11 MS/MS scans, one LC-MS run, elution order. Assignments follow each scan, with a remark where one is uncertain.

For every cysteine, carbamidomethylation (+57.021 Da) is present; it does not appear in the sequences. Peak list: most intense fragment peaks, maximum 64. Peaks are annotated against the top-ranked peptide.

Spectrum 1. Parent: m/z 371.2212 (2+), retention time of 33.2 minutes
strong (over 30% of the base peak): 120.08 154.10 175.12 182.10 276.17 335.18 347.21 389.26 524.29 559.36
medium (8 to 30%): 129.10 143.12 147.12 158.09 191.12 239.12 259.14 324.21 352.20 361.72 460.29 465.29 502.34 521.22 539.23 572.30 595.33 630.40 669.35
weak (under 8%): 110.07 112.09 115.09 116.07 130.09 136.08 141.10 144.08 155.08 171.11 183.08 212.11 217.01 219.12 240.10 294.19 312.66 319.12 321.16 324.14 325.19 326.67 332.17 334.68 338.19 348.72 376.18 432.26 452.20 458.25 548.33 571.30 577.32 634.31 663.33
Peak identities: 112.09 is immonium R-NH3; 155.08 is a2; 158.09 is y1-NH3; 175.12 is y1; 183.08 is b2; 212.11 is a3; 240.10 is b3; 259.14 is y2-NH3; 276.17 is y2; 335.18 is b4-H2O; 389.26 is y3; 502.34 is y4; 559.36 is y5; 630.40 is y6
Peptide matches:
1) (-17.03)-QAGLLTR (confidence 99%)

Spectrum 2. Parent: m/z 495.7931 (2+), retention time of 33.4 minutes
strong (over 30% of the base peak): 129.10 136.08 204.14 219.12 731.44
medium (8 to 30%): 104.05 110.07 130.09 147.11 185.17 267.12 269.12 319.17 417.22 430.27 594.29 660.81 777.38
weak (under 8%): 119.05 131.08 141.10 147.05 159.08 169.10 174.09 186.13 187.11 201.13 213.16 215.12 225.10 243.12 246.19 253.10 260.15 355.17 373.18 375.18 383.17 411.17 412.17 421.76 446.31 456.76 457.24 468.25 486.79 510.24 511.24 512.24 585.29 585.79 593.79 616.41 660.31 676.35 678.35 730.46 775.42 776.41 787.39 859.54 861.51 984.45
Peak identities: 104.05 is immonium M; 129.10 is y1-H2O; 130.09 is y1-NH3; 147.11 is y1; 243.12 is b2-NH3; 246.19 is y2; 260.15 is b2; 373.18 is int(DAVS); 375.18 is b3; 421.76 is y8-NH3^2; 430.27 is y8^2; 446.31 is y4; 486.79 is precursor-H2O^2; 616.41 is y6; 731.44 is y7; 859.54 is y8
Peptide matches:
1) MKDAVSIVK (confidence 99%)

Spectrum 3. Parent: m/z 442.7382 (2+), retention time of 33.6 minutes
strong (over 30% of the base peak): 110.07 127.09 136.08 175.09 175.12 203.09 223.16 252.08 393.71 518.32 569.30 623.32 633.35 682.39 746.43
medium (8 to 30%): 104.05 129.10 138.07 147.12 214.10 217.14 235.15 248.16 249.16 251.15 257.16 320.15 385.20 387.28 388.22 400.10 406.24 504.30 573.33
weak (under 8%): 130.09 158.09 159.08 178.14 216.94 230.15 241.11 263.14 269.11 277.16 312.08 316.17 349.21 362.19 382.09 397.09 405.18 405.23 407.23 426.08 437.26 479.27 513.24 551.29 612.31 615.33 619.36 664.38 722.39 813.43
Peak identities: 104.05 is immonium M; 129.10 is y1-H2O; 130.09 is y1-NH3; 136.08 is immonium Y; 147.12 is y1; 175.09 is a2; 203.09 is b2; 230.15 is y2-H2O; 248.16 is y2; 316.17 is b3; 349.21 is y3; 388.22 is y4-H2O; 406.24 is y4; 551.29 is y5-H2O; 569.30 is y5; 664.38 is y6-H2O; 682.39 is y6; 813.43 is y7
Peptide matches:
1) AMLYGTTK (confidence 99%)
Looks chimeric with: HIEVMVR, charge 2, m/z 442.25; its peaks: 175.12 is y1; 251.15 is b2; 405.23 is y3; 479.27 is b4; 504.30 is y4; 633.35 is y5; 746.43 is y6

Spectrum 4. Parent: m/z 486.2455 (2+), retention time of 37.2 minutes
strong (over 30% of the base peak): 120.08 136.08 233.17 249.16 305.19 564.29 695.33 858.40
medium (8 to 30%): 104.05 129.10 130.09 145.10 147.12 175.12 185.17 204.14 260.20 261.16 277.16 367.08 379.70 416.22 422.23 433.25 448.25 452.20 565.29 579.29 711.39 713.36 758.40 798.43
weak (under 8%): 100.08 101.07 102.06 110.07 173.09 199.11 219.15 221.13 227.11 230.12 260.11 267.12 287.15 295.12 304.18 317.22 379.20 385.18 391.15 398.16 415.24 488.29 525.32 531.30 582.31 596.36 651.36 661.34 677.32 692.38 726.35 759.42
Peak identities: 101.07 is immonium Q; 104.05 is immonium M; 129.10 is y1-H2O; 130.09 is y1-NH3; 136.08 is immonium Y; 147.12 is y1; 204.14 is y2; 230.12 is int(QT); 249.16 is a2; 260.11 is int(MQ); 267.12 is int(YM-CO); 277.16 is b2; 295.12 is int(YM); 305.19 is y3; 391.15 is int(MMQ); 415.24 is y4-H2O; 416.22 is y4-NH3; 433.25 is y4; 564.29 is y5; 677.32 is y6-H2O; 695.33 is y6; 858.40 is y7
Peptide matches:
1) IYMMQTGK (confidence 99%)

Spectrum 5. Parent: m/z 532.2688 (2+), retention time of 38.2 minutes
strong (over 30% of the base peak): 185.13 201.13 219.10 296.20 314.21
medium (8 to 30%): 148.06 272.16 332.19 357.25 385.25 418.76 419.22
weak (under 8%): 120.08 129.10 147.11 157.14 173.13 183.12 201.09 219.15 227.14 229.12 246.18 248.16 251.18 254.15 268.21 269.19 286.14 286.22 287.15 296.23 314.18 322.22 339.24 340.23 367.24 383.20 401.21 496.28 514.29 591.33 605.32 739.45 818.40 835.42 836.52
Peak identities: 129.10 is y1-H2O; 147.11 is y1; 201.13 is a2; 229.12 is b2; 248.16 is y2; 605.32 is y5; 818.40 is y7-NH3; 835.42 is y7
Peptide matches:
1) DLTEDELTK (confidence 90%)

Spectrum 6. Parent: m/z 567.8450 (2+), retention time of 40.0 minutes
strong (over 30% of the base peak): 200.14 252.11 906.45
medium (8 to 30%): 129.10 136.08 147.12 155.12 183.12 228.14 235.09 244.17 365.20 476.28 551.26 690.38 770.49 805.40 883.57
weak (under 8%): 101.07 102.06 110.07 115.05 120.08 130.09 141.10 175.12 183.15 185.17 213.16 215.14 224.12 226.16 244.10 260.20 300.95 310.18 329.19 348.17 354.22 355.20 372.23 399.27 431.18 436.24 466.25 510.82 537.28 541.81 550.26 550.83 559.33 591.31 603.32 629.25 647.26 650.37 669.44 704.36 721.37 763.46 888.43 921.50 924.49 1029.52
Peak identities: 101.07 is immonium Q; 110.07 is immonium H; 129.10 is y1-H2O; 130.09 is y1-NH3; 147.12 is y1; 224.12 is a2; 226.16 is y2-H2O; 235.09 is b2-NH3; 244.17 is y2; 252.11 is b2; 348.17 is b3-NH3; 354.22 is y3-H2O; 355.20 is y3-NH3; 365.20 is b3; 372.23 is y3; 399.27 is int(LTAL); 466.25 is b4; 510.82 is y9^2; 537.28 is b5; 559.33 is precursor-NH3^2; 650.37 is b6; 669.44 is y6; 763.46 is b7; 770.49 is y7; 883.57 is y8
Peptide matches:
1) NHLTALIQPK (confidence 99%)
Looks chimeric with: NITDVDSEIK, charge 2, m/z 567.30; its peaks: 228.14 is b2; 260.20 is y2; 329.19 is b3; 476.28 is y4; 591.31 is y5; 690.38 is y6; 805.40 is y7; 906.45 is y8

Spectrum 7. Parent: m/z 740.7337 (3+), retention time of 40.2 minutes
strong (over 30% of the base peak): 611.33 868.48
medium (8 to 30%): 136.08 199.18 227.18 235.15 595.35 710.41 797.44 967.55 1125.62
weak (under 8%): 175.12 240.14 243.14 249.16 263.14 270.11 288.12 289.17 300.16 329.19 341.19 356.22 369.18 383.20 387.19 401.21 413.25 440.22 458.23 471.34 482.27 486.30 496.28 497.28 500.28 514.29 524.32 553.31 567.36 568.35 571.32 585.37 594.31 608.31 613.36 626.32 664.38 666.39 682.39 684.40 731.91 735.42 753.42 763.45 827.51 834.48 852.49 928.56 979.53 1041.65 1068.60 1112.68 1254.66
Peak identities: 136.08 is immonium Y; 235.15 is a2; 263.14 is b2; 471.34 is y4; 763.45 is y15^2; 827.51 is y8; 928.56 is y9; 979.53 is y20^2; 1041.65 is y10; 1112.68 is y11
Peptide matches:
1) VYSGSSNVNEAAITGEAVPVKK (confidence 90%)
Looks chimeric with: ILEGTVASVPPQGGR, charge 2, m/z 740.92; its peaks: 175.12 is y1; 227.18 is b2; 289.17 is y3; 356.22 is b3; 413.25 is b4; 611.33 is y6; 613.36 is b6; 684.40 is b7; 710.41 is y7; 797.44 is y8; 868.48 is y9; 967.55 is y10; 1068.60 is y11; 1125.62 is y12; 1254.66 is y13

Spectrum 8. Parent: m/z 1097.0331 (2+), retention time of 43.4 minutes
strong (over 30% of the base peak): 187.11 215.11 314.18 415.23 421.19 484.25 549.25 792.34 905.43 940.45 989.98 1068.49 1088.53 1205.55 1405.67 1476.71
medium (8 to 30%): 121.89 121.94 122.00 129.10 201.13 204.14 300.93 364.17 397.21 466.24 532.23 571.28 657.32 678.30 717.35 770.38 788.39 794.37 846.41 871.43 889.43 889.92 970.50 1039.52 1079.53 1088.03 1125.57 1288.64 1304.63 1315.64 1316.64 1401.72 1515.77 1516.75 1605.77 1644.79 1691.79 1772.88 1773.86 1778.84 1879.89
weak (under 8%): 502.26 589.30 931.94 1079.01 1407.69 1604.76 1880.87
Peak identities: 129.10 is y1-H2O; 187.11 is a2; 201.13 is int(VT); 204.14 is y2; 215.11 is b2; 314.18 is b3; 364.17 is y3; 397.21 is b4-H2O; 415.23 is b4; 421.19 is y4; 484.25 is b5-H2O; 502.26 is b5; 532.23 is y5-NH3; 549.25 is y5; 571.28 is b6-H2O; 589.30 is b6; 678.30 is y6; 717.35 is b7; 770.38 is b8-H2O; 788.39 is b8; 792.34 is y7; 846.41 is y15^2; 871.43 is b9-H2O; 889.43 is b9; 889.92 is y16^2; 905.43 is y8; 931.94 is y17-NH3^2; 940.45 is y17^2; 970.50 is b10-H2O; 989.98 is y18^2; 1039.52 is y19^2; 1068.49 is y9; 1088.03 is precursor-H2O^2; 1088.53 is precursor-NH3^2; 1125.57 is b11; 1205.55 is y10; 1288.64 is b12; 1304.63 is y11; 1401.72 is b13; 1405.67 is y12; 1476.71 is y13; 1515.77 is b14; 1604.76 is y14; 1605.77 is y14 iso1; 1772.88 is b16; 1778.84 is y16; 1879.89 is y17
Peptide matches:
1) DVVTSSQATVHYLNEQGCGK (confidence 99%)

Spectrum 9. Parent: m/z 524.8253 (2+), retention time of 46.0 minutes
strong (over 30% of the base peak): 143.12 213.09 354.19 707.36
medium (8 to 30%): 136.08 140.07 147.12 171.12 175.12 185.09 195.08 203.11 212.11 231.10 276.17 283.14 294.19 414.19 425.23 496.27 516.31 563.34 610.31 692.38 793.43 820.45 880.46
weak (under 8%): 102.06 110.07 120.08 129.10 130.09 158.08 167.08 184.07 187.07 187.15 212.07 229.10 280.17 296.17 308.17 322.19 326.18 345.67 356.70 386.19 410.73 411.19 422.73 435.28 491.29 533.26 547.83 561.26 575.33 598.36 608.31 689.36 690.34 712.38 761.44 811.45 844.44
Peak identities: 136.08 is immonium Y; 175.12 is y1; 516.31 is precursor-NH3^2; 598.36 is b5; 761.44 is b6
Peptide matches:
1) RNLLTYLR (confidence 55%)
2) none of these (confidence 45%)

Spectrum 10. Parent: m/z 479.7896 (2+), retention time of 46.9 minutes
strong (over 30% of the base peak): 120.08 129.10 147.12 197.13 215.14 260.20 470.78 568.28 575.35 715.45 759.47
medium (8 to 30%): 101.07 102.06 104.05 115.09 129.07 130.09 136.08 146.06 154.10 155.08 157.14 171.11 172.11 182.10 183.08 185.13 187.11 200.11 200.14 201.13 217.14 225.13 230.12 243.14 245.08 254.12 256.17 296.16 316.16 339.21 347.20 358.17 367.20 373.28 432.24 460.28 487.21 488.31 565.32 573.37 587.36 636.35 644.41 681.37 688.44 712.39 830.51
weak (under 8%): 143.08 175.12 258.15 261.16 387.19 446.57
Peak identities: 101.07 is a1; 115.09 is int(AA-CO); 129.10 is y1-H2O; 130.09 is y1-NH3; 143.08 is int(AA); 147.12 is y1; 157.14 is int(AI-CO); 172.11 is a2; 182.10 is b2-H2O; 183.08 is b2-NH3; 185.13 is int(AI); 200.11 is b2; 201.13 is int(IS); 254.12 is b3-NH3; 256.17 is int(AAI); 260.20 is y2; 316.16 is int(ISD); 367.20 is b4-NH3; 373.28 is y3; 387.19 is int(AISD); 470.78 is precursor-H2O^2; 488.31 is y4; 568.28 is b6-H2O; 575.35 is y5; 681.37 is b7-H2O; 688.44 is y6; 759.47 is y7; 830.51 is y8
Peptide matches:
1) QAAISDILK (confidence 99%)
Looks chimeric with: EIAALLAEK, charge 2, m/z 479.29; its peaks: 243.14 is b2; 347.20 is y3; 460.28 is y4; 573.37 is y5; 644.41 is y6; 715.45 is y7

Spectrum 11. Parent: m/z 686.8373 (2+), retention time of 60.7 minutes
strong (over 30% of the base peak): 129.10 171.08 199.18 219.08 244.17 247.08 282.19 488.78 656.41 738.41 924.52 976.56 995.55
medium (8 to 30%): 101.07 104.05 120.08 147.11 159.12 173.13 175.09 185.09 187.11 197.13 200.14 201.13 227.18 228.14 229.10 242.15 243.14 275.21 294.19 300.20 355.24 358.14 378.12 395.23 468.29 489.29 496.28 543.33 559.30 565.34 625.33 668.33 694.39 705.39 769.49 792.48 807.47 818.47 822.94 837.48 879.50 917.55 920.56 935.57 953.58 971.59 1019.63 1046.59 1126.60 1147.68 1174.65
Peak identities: 104.05 is immonium M; 120.08 is immonium F; 129.10 is y1-H2O; 147.11 is y1; 219.08 is a2; 247.08 is b2; 294.19 is y2; 378.12 is b3; 395.23 is y3; 496.28 is y4; 625.33 is y5; 738.41 is y6; 837.48 is y7; 924.52 is y8; 995.55 is y9; 1126.60 is y10
Peptide matches:
1) DMMASVLETTFK (confidence 99%)
Looks chimeric with: VSLLENNIQEVISEVDKK, charge 3, m/z 686.39; its peaks: 187.11 is b2; 275.21 is y2; 300.20 is b3; 705.39 is y6; 818.47 is y7; 917.55 is y8; 1046.59 is y9; 1174.65 is y10

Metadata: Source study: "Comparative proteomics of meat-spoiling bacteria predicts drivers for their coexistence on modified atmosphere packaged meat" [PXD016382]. Experimental condition: material: bacterial cells; medium: meat simulation medium; time: exponential growth phase. Digested with trypsin. Setup: Q Exactive HF-X, HCD.